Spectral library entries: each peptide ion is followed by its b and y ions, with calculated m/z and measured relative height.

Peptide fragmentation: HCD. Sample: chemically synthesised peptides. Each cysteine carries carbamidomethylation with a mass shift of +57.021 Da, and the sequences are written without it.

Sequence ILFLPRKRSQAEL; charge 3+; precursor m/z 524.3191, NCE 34
132.102	2	y(1)
227.175	5	b(2)
542.815	6	y(9)^2
599.357	7	y(10)^2
672.891	100	y(11)^2
720.428	5	b(12)^2
729.433	52	y(12)^2

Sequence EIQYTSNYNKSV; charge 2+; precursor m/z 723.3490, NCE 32
118.086	16	y(1)
205.118	41	y(2)
333.213	61	y(3)
371.193	73	b(3)
447.256	45	y(4)
534.256	16	b(4)
610.320	29	y(5)
724.362	35	y(6)
811.394	80	y(7)
912.442	100	y(8)
1075.505	100	y(9)
1203.564	27	y(10)

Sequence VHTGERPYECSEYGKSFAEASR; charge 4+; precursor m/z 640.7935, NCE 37
175.119	21	y(1)
237.135	70	b(2)
262.151	5	y(2)
333.188	20	y(3)
338.182	6	b(3)
340.677	4	b(6)^2
357.174	5	b(9)^3
448.235	5	y(8)^2
462.231	26	y(4)
476.746	5	y(9)^2
533.268	54	y(5)
558.278	14	y(10)^2
680.336	40	y(6)
723.309	7	b(12)^2
767.368	100	y(7)
775.346	10	y(20)^3
804.841	5	b(13)^2
895.463	8	y(8)
940.915	5	b(16)^2
952.485	23	y(9)
1115.548	12	y(10)

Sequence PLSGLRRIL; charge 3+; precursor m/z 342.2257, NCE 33
132.102	10	y(1)
211.144	3	b(2)
245.186	1	y(2)
312.695	1	b(6)^2
364.250	5	y(6)^2
390.746	2	b(7)^2
401.287	4	y(3)
407.767	100	y(7)^2
447.288	2	b(8)^2
464.309	66	y(8)^2
624.383	1	b(6)
780.484	2	b(7)
814.526	2	y(7)

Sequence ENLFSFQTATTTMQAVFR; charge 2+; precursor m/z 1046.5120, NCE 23
175.119	14	y(1)
244.093	11	b(2)
322.187	58	y(2)
357.177	35	b(3)
421.256	24	y(3)
492.293	35	y(4)
504.245	30	b(4)
591.277	24	b(5)
620.352	23	y(5)
738.346	24	b(6)
751.392	45	y(6)
852.440	51	y(7)
866.404	23	b(7)
868.427	14	y(15)^2
924.969	8	y(16)^2
953.487	59	y(8)
967.452	20	b(8)
1038.489	95	b(9)
1054.535	100	y(9)
1125.572	72	y(10)
1139.537	8	b(10)
1226.620	80	y(11)
1354.678	58	y(12)
1501.747	14	y(13)
1588.779	22	y(14)

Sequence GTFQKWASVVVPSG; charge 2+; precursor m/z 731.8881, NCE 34
163.071	5	y(2)
260.124	100	y(3)
359.193	6	y(4)
434.203	3	b(4)
562.298	3	b(5)
748.378	5	b(6)
819.415	6	b(7)
906.447	5	b(8)
1005.515	11	b(9)
1104.584	7	b(10)
1203.652	6	b(11)

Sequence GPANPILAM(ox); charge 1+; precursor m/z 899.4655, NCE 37
155.081	39	b(2)
166.053	54	y(1)
226.119	40	b(3)
237.090	43	y(2)
340.162	100	b(4)
350.174	30	y(3)
437.214	26	b(5)
550.298	18	b(6)
560.311	29	y(5)
663.382	8	b(7)
734.420	3	b(8)

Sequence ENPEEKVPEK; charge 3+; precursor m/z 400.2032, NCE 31
147.113	33	y(1)
187.108	10	y(3)^2
236.642	2	y(4)^2
244.093	4	b(2)
276.155	11	y(2)
341.146	2	b(3)
373.208	100	y(3)
429.732	2	y(7)^2
472.277	15	y(4)
478.258	71	y(8)^2
600.372	5	y(5)
729.414	15	y(6)
858.457	16	y(7)

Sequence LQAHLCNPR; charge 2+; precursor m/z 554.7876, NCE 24
175.119	3	y(1)
242.150	57	b(2)
272.172	13	y(2)
313.187	20	b(3)
386.215	8	y(3)
398.698	51	y(6)^2
434.216	96	y(7)^2
450.246	24	b(4)
498.246	35	y(8)^2
546.245	40	y(4)
563.330	24	b(5)
659.329	50	y(5)
723.361	6	b(6)
796.388	45	y(6)
837.404	11	b(7)
867.425	100	y(7)

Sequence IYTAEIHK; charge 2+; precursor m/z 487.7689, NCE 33
147.113	18	y(1)
277.155	19	b(2)
284.172	70	y(2)
349.695	3	y(6)^2
378.202	2	b(3)
397.256	18	y(3)
431.227	5	y(7)^2
526.298	11	y(4)
578.282	4	b(5)
597.336	25	y(5)
698.383	100	y(6)
828.425	1	b(7)
861.446	45	y(7)

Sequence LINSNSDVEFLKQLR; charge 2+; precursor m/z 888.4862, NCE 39
175.119	52	y(1)
227.175	63	b(2)
288.203	29	y(2)
341.218	22	b(3)
416.262	55	y(3)
428.250	6	b(4)
467.279	5	y(7)^2
516.814	7	y(8)^2
544.357	63	y(4)
617.843	7	y(10)^2
657.441	47	y(5)
674.865	2	y(11)^2
718.381	2	y(12)^2
775.402	2	y(13)^2
804.509	93	y(6)
933.552	100	y(7)
1032.620	98	y(8)
1147.647	53	y(9)
1234.679	64	y(10)
1348.722	32	y(11)
1435.754	29	y(12)
1549.797	23	y(13)

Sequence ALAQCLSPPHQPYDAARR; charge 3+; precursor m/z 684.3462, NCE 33
175.119	39	y(1)
185.128	45	b(2)
237.151	6	y(4)^2
256.166	9	b(3)
384.224	5	b(4)
424.722	15	y(7)^2
473.294	28	y(4)
544.255	4	b(5)
557.281	14	y(9)^2
605.807	26	y(10)^2
654.334	100	y(11)^2
697.850	87	y(12)^2
754.392	50	y(13)^2
825.391	9	b(15)^2
834.407	87	y(14)^2
848.437	18	y(7)
898.436	21	y(15)^2
933.955	44	y(16)^2
976.496	3	y(8)

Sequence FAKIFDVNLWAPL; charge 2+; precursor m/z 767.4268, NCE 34
132.102	1	y(1)
219.113	1	b(2)
229.155	100	y(2)
300.192	7	y(3)
347.208	2	b(3)
460.292	6	b(4)
468.253	2	b(8)^2
607.360	3	b(5)
722.387	3	b(6)
821.456	4	b(7)
935.499	6	b(8)
1048.583	5	b(9)
1305.699	2	b(11)

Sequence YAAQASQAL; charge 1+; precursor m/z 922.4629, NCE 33
132.102	9	y(1)
203.139	8	y(2)
235.108	100	b(2)
306.145	60	b(3)
331.198	11	y(3)
434.203	55	b(4)
505.241	31	b(5)
592.273	19	b(6)